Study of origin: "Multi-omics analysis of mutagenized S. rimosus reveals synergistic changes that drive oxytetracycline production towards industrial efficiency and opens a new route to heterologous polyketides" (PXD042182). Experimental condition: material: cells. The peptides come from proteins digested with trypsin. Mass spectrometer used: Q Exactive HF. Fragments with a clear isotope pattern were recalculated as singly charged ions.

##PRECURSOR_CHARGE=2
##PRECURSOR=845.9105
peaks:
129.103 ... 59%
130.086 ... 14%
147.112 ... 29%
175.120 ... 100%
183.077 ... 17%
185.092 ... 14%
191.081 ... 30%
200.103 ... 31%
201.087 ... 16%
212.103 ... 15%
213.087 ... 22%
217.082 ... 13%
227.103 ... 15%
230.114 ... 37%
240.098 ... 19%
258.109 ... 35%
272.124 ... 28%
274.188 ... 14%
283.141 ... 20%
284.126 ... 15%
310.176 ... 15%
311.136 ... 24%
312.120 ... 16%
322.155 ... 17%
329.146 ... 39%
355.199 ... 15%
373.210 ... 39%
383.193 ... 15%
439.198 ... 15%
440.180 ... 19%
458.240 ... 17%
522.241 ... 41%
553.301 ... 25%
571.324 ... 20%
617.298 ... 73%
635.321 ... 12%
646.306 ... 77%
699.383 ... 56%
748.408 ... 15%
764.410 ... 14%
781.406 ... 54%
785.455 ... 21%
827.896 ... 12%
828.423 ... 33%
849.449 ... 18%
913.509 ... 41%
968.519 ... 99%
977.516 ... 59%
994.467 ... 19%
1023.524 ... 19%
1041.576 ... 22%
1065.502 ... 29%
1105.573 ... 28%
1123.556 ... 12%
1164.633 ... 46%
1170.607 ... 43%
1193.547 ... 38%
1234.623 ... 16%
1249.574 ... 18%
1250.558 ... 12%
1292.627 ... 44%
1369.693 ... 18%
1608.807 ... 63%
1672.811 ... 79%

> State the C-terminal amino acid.
Arginine [R].

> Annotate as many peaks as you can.
175.120 [y1+ +R], 322.155 [y2+ +M[Oxidation]], 522.241 [y4+ +AE], 635.321 [y5+ +I], 748.408 [y6+ +L], 849.449 [y7+ +T], 977.516 [y9+ +GA], 1105.573 [y10+ +Q], 1234.623 [y11+ +E], 258.109 [b2+ +QE], 329.146 [b3+ +A], 1369.693 [b13+], 458.240 [y4-CH4SO+], 571.324 [y5-CH4SO+], 617.298 [y5-H2O+], 785.455 [y7-CH4SO+], 913.509 [y9-CH4SO+], 1041.576 [y10-CH4SO+], 240.098 [b2-H2O+], 311.136 [b3-H2O+], 312.120 [b3-NH3+], 439.198 [b4-H2O+], 440.180 [b4-NH3+], 230.114 [a2+]

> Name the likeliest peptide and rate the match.
QEAQEQGATLIAEM[Oxidation]R
P(correct): 99%
Other possibilities: none